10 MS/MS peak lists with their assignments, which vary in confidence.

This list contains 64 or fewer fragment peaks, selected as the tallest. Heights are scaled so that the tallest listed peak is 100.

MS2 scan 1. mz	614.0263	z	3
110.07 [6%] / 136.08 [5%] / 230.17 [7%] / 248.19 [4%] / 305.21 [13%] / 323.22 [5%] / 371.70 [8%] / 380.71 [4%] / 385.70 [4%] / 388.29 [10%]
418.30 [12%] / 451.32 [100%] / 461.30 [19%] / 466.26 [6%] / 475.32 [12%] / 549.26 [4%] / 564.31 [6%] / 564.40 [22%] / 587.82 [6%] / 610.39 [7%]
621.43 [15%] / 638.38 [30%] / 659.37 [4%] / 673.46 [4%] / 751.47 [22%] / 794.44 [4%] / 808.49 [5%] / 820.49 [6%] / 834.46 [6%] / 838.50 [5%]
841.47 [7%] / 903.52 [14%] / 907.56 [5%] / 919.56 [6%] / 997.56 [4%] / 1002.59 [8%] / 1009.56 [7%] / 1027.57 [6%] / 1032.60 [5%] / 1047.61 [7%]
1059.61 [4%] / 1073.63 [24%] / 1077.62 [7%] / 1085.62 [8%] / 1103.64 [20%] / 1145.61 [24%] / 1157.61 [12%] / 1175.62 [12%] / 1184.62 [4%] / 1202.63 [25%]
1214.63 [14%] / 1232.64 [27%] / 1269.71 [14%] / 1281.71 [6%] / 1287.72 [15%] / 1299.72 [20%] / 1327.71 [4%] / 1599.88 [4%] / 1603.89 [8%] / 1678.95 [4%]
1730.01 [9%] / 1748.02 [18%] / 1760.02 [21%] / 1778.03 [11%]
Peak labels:
* 136.08 = imm Y
* 305.21 = intact tag
* 418.30 = b1+
* 451.32 = y1+
* 475.32 = b2+
* 564.40 = y2+
* 610.39 = a3+
* 638.38 = b3+
* 751.47 = b4+
* 820.49 = b5-H2O+
* 838.50 = b5+
* 919.56 = b6-H2O+
* 1157.61 = b8-H2O+
* 1175.62 = b8+
Best match: [TMTpro]-LGYISVVDTLK[TMTpro] with an aluminium ion in place of three protons (+23.958 Da); the site is not settled (90%)
Observed mass: 1839.057 Da

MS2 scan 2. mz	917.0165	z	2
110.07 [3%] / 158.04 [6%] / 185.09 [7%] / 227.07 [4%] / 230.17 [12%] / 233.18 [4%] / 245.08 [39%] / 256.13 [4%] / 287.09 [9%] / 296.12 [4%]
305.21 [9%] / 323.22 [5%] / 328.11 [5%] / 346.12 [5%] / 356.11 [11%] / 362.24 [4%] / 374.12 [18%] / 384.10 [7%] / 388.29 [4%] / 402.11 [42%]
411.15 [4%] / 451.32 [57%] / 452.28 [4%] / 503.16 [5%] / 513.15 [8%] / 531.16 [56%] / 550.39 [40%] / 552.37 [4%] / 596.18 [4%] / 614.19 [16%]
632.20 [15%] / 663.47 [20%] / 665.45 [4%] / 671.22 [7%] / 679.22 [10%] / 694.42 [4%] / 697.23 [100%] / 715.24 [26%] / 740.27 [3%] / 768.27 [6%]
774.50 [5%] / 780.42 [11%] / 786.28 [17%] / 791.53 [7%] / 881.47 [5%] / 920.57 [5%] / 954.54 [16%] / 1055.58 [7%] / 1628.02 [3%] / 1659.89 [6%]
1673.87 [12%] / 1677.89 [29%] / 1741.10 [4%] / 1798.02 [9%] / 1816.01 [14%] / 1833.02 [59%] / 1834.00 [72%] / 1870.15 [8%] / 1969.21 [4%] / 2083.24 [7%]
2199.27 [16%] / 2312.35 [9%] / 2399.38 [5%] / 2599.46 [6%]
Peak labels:
* 305.21 = intact tag
* 362.24 = b1+
* 451.32 = y1+
* 552.37 = y2+
* 665.45 = y3+
* 780.42 = b4+
* 954.54 = y6+
* 1833.02 = prec+
Best match: [TMTpro]-GW[Dioxidation]SIVSSDLTK[TMTpro] (40%) / another sequence or form (60%)
Observed mass: 1832.018 Da

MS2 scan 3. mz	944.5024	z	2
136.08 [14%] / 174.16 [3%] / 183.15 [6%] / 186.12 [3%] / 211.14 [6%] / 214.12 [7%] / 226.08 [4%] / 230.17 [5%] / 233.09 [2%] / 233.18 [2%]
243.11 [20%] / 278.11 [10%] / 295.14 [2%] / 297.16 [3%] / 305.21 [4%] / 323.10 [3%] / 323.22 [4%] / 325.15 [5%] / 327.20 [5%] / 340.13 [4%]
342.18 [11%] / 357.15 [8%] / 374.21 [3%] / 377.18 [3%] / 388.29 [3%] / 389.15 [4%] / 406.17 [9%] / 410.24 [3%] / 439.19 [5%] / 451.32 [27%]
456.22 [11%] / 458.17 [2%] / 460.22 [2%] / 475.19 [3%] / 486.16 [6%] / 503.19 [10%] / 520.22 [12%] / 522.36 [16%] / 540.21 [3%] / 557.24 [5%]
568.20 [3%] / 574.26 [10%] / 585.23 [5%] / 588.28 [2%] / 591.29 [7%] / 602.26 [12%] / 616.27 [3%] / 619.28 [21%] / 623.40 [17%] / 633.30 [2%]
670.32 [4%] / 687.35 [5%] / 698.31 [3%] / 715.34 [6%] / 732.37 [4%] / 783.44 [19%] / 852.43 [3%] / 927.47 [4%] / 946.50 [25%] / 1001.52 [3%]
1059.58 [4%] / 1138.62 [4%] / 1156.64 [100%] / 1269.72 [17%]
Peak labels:
* 136.08 = imm Y
* 183.15 = internal IP-CO
* 186.12 = internal NV-CO
* 211.14 = internal IP
* 214.12 = internal NV
* 243.11 = internal NQ
* 278.11 = b2+
* 305.21 = intact tag
* 327.20 = internal NVI
* 342.18 = internal QNV
* 357.15 = internal NQN
* 374.21 = internal PIY
* 389.15 = b3-NH3+
* 406.17 = b3+
* 451.32 = y1+
* 456.22 = internal NQNV
* 503.19 = b4-NH3+
* 520.22 = b4+
* 522.36 = y2+
* 591.29 = a5+
* 602.26 = b5-NH3+
* 619.28 = b5+
* 623.40 = y3+
* 715.34 = b6-NH3+
* 732.37 = b6+
* 783.44 = y4+
* 946.50 = y5+
* 1059.58 = y6+
* 1138.62 = y7-H2O+
* 1156.64 = y7+
* 1269.72 = y8+
Best match: YNQNVIPIYC[Carbamidomethyl]TAK[TMTpro] (99%)
PTMs: carbamidomethylation on C10 and a TMTpro tag on K13
Formula: C79[13C]7H135N19[15N]2O24S
Bond coverage: 11 of 12
Observed mass: 1886.990 Da
Stretches of unproven order: Y1-N2

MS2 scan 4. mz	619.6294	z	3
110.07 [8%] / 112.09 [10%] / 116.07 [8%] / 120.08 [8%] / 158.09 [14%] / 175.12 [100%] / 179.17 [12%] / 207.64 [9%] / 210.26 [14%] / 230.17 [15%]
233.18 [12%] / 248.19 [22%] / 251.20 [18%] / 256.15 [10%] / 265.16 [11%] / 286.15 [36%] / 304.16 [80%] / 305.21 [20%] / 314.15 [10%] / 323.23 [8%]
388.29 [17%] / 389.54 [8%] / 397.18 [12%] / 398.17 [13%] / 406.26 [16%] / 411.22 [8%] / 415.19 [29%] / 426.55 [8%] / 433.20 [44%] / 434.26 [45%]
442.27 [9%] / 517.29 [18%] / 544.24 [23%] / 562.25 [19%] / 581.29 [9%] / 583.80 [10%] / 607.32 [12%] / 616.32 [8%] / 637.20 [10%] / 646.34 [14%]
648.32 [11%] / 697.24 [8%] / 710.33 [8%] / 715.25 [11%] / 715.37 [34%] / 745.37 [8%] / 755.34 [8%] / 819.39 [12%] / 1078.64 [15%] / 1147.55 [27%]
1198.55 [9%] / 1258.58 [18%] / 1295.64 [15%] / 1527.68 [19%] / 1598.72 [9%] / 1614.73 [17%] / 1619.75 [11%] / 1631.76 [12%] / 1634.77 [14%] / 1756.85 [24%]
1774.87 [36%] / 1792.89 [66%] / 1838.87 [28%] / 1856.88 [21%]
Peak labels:
* 112.09 = imm R-NH3
* 158.09 = y1-NH3+
* 175.12 = y1+
* 286.15 = y2-H2O+
* 304.16 = y2+
* 305.21 = intact tag
* 406.26 = a1+
* 415.19 = y3-H2O+
* 433.20 = y3+
* 434.26 = b1+
* 517.29 = b2-CH4SO+
* 544.24 = y4-H2O+
* 562.25 = y4+
* 581.29 = b2+
* 646.34 = b3-CH4SO+
* 648.32 = b5++
* 697.24 = y5-H2O+
* 710.33 = b3+
* 715.25 = y5+
* 1078.64 = b4-CH4SO+
* 1147.55 = y6+
* 1258.58 = y7-H2O+
* 1295.64 = b5+
* 1856.88 = prec+
Best match: [TMTpro]-EM[Oxidation]EK[TMTpro]EEEER + an aluminium ion in place of three protons (+23.958 Da) (site open) (90%)
Observed mass: 1855.866 Da

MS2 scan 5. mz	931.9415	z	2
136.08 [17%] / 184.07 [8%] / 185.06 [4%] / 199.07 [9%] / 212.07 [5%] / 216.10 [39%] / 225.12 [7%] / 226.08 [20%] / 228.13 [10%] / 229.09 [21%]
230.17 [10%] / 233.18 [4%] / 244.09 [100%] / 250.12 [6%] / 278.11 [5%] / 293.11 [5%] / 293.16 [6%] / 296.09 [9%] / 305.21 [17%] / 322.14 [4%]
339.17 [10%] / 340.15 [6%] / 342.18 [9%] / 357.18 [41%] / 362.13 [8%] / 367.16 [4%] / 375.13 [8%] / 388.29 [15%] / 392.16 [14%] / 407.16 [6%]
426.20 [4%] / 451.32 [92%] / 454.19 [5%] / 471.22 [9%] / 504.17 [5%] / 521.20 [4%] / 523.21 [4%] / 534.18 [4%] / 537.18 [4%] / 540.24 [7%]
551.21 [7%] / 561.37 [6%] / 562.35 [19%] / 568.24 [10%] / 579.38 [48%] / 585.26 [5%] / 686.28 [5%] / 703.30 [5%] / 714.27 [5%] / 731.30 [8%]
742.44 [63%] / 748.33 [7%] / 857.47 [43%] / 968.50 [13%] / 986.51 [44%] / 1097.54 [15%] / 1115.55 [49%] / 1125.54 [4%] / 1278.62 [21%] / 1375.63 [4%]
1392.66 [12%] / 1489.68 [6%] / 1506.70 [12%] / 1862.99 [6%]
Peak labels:
* 136.08 = imm Y
* 216.10 = a2+
* 226.08 = b2-H2O+
* 228.13 = internal IN
* 229.09 = internal NN
* 244.09 = b2+
* 250.12 = internal NY-CO
* 278.11 = internal NY
* 293.11 = internal YE
* 305.21 = intact tag
* 339.17 = b3-H2O+
* 340.15 = b3-NH3+
* 342.18 = internal INN
* 357.18 = b3+
* 392.16 = internal NNY
* 407.16 = internal NYE
* 451.32 = y1+
* 454.19 = b4-NH3+
* 471.22 = b4+
* 521.20 = internal NNYE
* 537.18 = internal YEED
* 561.37 = y2-H2O+
* 562.35 = y2-NH3+
* 568.24 = b5-NH3+
* 579.38 = y2+
* 585.26 = b5+
* 731.30 = b6-NH3+
* 742.44 = y3+
* 748.33 = b6+
* 857.47 = y4+
* 968.50 = y5-H2O+
* 986.51 = y5+
* 1097.54 = y6-H2O+
* 1115.55 = y6+
* 1278.62 = y7+
* 1375.63 = y8-NH3+
* 1392.66 = y8+
* 1489.68 = y9-NH3+
* 1506.70 = y9+
Best match: NEINNYEEDYQK[TMTpro] (99%)
PTMs: a TMTpro tag on K12
Formula: C74[13C]7H120N18[15N]2O30
Bond coverage: 10 of 11
Observed mass: 1861.868 Da
Stretches of unproven order: N1-E2

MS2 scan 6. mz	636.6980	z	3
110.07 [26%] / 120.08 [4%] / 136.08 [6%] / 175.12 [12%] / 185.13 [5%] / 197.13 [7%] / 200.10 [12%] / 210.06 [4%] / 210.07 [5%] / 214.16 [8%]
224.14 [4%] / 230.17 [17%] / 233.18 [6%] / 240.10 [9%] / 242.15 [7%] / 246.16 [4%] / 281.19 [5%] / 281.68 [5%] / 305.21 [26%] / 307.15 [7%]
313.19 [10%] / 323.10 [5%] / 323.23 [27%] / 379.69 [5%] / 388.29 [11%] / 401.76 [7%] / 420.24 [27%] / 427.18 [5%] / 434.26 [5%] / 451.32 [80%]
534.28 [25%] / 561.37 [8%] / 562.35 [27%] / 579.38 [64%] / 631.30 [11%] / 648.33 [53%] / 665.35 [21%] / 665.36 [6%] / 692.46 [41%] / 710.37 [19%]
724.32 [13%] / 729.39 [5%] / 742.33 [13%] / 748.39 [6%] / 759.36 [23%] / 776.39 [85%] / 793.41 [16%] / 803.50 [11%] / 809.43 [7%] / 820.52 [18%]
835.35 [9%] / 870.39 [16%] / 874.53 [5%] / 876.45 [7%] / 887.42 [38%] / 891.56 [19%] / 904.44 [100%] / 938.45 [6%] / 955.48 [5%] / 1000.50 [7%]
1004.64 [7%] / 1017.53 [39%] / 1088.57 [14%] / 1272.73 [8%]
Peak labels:
* 185.13 = internal LA
* 200.10 = internal AQ
* 214.16 = internal QL-CO
* 242.15 = internal QL
* 281.68 = y2-NH3++
* 305.21 = intact tag
* 313.19 = internal QLA
* 420.24 = b1+
* 451.32 = y1+
* 534.28 = b2+
* 561.37 = y2-H2O+
* 562.35 = y2-NH3+
* 579.38 = y2+
* 631.30 = b3-NH3+
* 648.33 = b3+
* 692.46 = y3+
* 748.39 = a4+
* 759.36 = b4-NH3+
* 776.39 = b4+
* 803.50 = y4-NH3+
* 820.52 = y4+
* 874.53 = y5-NH3+
* 876.45 = a5+
* 887.42 = b5-NH3+
* 891.56 = y5+
* 904.44 = b5+
* 1000.50 = b6-NH3+
* 1004.64 = y6+
* 1017.53 = b6+
* 1088.57 = b7+
Best match: [TMTpro]-N[Deamidated]NNQQLAQLQK[TMTpro] (95%)
PTMs: a TMTpro tag on the N-terminus, deamidation on N1 and a TMTpro tag on K11
Formula: C69[13C]14H140N20[15N]4O26
Bond coverage: 10 of 10
Observed mass: 1907.072 Da
Stretches of unproven order: none

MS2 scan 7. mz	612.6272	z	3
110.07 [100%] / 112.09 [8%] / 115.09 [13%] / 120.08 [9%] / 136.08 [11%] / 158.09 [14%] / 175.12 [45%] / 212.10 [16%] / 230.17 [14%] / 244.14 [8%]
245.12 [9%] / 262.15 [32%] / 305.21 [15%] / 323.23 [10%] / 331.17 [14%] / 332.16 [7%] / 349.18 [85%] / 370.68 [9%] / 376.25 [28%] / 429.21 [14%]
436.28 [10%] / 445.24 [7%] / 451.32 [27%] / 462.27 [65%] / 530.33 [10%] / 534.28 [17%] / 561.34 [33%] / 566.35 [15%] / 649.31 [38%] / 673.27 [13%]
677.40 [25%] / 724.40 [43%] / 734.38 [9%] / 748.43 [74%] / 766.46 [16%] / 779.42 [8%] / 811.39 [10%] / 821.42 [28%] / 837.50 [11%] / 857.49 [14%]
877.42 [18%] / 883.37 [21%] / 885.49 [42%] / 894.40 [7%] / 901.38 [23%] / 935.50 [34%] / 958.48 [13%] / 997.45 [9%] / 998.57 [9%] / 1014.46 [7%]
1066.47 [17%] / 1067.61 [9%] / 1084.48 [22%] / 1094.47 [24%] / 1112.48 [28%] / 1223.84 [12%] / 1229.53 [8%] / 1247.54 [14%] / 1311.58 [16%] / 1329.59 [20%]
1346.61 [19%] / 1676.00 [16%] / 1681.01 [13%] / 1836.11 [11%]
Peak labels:
* 112.09 = imm R-NH3
* 136.08 = imm Y
* 158.09 = y1-NH3+
* 175.12 = y1+
* 212.10 = internal PN
* 244.14 = y2-H2O+
* 245.12 = y2-NH3+
* 262.15 = y2+
* 305.21 = intact tag
* 331.17 = y3-H2O+
* 332.16 = y3-NH3+
* 349.18 = y3+
* 445.24 = y4-NH3+
* 462.27 = y4+
* 534.28 = b3+
* 561.34 = y5+
* 649.31 = b4+
* 724.40 = y6+
* 821.42 = y7-NH3+
* 883.37 = b6-H2O+
* 901.38 = b6+
* 935.50 = y8+
* 1084.48 = a8+
* 1094.47 = b8-H2O+
* 1112.48 = b8+
Best match: [TMTpro]-GGDDLDPNYVLSSR and an aluminium ion in place of three protons (+23.958 Da), position not fixed by the fragments (90%)
Observed mass: 1834.860 Da

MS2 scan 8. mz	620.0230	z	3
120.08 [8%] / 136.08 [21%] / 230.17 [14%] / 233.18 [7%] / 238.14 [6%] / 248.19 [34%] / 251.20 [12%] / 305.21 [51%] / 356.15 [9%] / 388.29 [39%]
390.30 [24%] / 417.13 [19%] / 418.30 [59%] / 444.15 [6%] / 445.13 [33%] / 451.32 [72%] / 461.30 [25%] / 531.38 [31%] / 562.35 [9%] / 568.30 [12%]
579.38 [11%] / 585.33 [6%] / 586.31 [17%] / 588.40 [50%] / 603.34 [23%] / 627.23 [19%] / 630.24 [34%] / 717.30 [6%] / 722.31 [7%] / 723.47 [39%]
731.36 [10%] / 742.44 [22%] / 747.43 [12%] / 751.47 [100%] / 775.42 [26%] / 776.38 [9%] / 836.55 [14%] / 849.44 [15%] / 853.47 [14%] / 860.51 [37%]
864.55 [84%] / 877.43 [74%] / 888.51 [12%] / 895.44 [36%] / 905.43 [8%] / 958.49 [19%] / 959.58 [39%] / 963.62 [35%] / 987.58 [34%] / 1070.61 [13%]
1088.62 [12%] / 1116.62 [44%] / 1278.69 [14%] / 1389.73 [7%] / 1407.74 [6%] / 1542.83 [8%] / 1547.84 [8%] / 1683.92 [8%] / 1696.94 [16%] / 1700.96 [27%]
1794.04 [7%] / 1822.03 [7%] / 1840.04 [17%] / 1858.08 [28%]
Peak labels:
* 136.08 = imm Y
* 305.21 = intact tag
* 390.30 = a1+
* 418.30 = b1+
* 445.13 = internal E[Cation:Al]YQ
* 451.32 = y1+
* 531.38 = b2+
* 562.35 = y2-NH3+
* 579.38 = y2+
* 588.40 = b3+
* 723.47 = a4+
* 742.44 = y3+
* 751.47 = b4+
* 836.55 = a5+
* 864.55 = b5+
* 877.43 = y4-H2O+
* 895.44 = y4+
* 963.62 = b6+
* 1088.62 = a7+
* 1116.62 = b7+
* 1389.73 = b9-H2O+
* 1407.74 = b9+
Best match: [TMTpro]-IIGYLVEYQK[TMTpro] + an aluminium ion in place of three protons (+23.958 Da) (site open) (90%)
Observed mass: 1857.047 Da

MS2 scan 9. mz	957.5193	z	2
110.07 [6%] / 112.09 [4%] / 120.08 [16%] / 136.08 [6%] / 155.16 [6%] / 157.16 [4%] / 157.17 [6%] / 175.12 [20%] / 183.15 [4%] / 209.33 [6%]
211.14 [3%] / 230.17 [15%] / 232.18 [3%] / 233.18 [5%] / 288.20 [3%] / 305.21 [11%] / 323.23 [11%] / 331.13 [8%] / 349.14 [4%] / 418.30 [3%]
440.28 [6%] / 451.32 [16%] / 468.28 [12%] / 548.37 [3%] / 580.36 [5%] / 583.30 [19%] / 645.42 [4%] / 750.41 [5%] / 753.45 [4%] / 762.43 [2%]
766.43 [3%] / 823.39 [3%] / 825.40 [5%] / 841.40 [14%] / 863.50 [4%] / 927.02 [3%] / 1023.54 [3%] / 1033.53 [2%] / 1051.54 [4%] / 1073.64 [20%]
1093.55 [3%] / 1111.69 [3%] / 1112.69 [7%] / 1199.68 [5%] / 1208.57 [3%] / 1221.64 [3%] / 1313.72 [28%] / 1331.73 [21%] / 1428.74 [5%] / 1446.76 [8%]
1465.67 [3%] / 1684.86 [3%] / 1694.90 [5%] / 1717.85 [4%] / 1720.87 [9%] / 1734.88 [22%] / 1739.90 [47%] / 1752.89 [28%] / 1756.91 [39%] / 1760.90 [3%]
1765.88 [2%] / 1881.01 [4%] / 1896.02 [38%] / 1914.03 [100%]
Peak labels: no ion series assigned
Best match: no reliable match
Observed mass: 1913.024 Da

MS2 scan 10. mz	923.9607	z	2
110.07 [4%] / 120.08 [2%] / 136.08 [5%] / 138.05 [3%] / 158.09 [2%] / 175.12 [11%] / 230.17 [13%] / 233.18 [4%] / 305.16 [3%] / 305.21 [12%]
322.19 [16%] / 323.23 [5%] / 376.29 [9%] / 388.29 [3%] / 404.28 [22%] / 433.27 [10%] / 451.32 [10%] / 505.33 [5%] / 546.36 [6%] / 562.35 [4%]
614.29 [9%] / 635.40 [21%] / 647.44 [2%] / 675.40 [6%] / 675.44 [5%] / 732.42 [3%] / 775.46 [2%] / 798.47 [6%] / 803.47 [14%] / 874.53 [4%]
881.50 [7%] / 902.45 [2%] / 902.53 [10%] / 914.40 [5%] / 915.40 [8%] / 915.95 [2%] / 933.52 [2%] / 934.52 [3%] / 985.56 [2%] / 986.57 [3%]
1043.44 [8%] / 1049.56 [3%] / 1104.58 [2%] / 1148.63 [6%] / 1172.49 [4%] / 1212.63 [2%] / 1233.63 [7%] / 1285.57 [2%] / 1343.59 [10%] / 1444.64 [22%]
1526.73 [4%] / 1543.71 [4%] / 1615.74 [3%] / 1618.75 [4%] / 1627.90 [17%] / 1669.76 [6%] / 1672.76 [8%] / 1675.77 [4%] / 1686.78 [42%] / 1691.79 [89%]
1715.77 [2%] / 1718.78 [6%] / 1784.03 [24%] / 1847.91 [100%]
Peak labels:
* 120.08 = imm F
* 136.08 = imm Y
* 158.09 = y1-NH3+
* 175.12 = y1+
* 305.16 = y2-NH3+
* 305.21 = intact tag
* 322.19 = y2+
* 376.29 = a1+
* 404.28 = b1+
* 505.33 = b2+
* 562.35 = b3+
* 614.29 = y4+
* 647.44 = a4+
* 675.44 = b4+
* 914.40 = y7+
* 933.52 = b6+
* 1043.44 = y8+
* 1104.58 = b8+
* 1172.49 = y9+
* 1233.63 = b9+
* 1285.57 = y10+
Best match: [TMTpro]-VTGLQ[Deamidated]EGNEYEFR (99%)
PTMs: a TMTpro tag on the N-terminus and deamidation on Q5
Formula: C75[13C]7H124N18[15N]2O28
Bond coverage: 10 of 12
Observed mass: 1845.907 Da
Stretches of unproven order: G7-N8, Y10-E11

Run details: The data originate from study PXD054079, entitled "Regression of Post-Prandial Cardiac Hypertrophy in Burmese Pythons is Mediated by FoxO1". Material from Python bivittatus was analysed. Protease used: trypsin. Source instrument: Q Exactive HF-X. Peaks come from MaxQuant's processed lists, in which most multiply charged fragments are given as 1+.